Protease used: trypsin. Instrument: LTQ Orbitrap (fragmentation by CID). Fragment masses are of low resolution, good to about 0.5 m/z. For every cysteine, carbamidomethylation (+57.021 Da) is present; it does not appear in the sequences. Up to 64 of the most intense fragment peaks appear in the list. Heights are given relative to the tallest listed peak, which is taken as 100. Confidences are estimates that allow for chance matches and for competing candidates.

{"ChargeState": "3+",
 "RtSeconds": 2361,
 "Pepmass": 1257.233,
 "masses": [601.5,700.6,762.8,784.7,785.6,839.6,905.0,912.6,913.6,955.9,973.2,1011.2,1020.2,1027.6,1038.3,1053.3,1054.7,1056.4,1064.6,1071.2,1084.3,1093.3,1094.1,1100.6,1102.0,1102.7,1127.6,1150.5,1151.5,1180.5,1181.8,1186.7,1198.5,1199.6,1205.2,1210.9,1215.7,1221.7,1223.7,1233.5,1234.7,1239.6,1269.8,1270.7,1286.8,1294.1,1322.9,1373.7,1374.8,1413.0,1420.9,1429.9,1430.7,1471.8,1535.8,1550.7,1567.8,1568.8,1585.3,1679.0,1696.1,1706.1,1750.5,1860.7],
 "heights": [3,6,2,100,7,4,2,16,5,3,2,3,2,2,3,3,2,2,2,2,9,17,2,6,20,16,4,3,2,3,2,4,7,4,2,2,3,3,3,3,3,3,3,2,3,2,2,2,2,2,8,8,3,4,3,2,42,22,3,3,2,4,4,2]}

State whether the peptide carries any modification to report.
The answer is no.

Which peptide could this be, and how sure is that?
EGAHTSGASEEAAAGSSESGSTLQPPSADSTPDVNQSPR - firm

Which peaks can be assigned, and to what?
y5 601.5, y6 700.6, y15^2+ 784.7, y8 912.6, y8 isotope 913.6, y20^2+ 1027.6, b11 1056.4, y21^2+ 1071.2, b24-18^2+ 1093.3, y10 1100.6, b24^2+ 1102.0, b12 1127.6, b25^2+ 1150.5, b13-18 1180.5, b13 1198.5, b13 isotope 1199.6, y11 1215.7, y13 1373.7, y13 isotope 1374.8, b31-18^2+ 1420.9, b31^2+ 1429.9, b33^2+ 1535.8, y15 1567.8, y15 isotope 1568.8, y16 1696.1, b21 1860.7

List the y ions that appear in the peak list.
y5, y6, y8, y10, y11, y13, y15, y16, y20 and y21.